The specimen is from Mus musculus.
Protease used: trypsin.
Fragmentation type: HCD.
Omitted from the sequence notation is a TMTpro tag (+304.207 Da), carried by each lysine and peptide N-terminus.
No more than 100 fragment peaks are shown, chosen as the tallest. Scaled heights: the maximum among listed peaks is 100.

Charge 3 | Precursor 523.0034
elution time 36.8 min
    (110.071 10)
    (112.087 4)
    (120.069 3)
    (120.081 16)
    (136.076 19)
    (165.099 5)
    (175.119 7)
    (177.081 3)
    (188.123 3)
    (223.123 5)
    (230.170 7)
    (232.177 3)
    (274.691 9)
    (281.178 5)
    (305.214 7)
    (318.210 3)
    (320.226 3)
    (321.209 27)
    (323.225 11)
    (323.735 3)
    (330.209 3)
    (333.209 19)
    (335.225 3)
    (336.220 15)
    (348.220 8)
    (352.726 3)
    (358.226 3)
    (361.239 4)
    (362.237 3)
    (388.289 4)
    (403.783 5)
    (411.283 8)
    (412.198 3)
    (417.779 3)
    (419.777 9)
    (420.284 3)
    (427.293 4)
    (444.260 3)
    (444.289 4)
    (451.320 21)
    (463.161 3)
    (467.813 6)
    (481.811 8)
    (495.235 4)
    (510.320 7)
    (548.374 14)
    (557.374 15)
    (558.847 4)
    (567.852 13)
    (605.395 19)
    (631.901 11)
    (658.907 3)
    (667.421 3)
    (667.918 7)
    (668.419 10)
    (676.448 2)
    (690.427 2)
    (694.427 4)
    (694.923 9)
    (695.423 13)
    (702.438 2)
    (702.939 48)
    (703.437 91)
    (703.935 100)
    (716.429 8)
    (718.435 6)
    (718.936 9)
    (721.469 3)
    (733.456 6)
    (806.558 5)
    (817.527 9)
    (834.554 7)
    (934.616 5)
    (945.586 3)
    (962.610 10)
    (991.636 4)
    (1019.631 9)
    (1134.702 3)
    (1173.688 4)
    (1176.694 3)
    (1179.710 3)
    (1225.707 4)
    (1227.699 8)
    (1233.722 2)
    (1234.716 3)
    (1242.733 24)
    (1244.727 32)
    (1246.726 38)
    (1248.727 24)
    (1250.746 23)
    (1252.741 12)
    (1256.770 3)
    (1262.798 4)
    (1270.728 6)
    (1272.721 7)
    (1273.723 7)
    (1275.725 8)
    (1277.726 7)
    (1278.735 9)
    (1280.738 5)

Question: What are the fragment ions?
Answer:
ion	m/z
y1 +K	451.320
y2 +P	548.374
y2++	274.691
y3 +G	605.395
y4 +Q	733.456
b3 +RLF	721.469
b3++	361.239
b4 +L	834.554
b4++	417.779
b5 +Q	962.610
b5++	481.811
b6 +G	1019.631
b6++	510.320
b7++ +P	558.847
y4-NH3	716.429
b2-NH3	557.374
b3-NH3++	352.726
b4-NH3	817.527
b5-NH3	945.586
a4	806.558
a5	934.616
a6	991.636
imm R-NH3	112.087
imm F	120.081
whole tag	305.214

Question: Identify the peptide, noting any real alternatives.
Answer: RLFLQGPK
Reliability: good

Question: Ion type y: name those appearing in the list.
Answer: y1, y2, y3 and y4.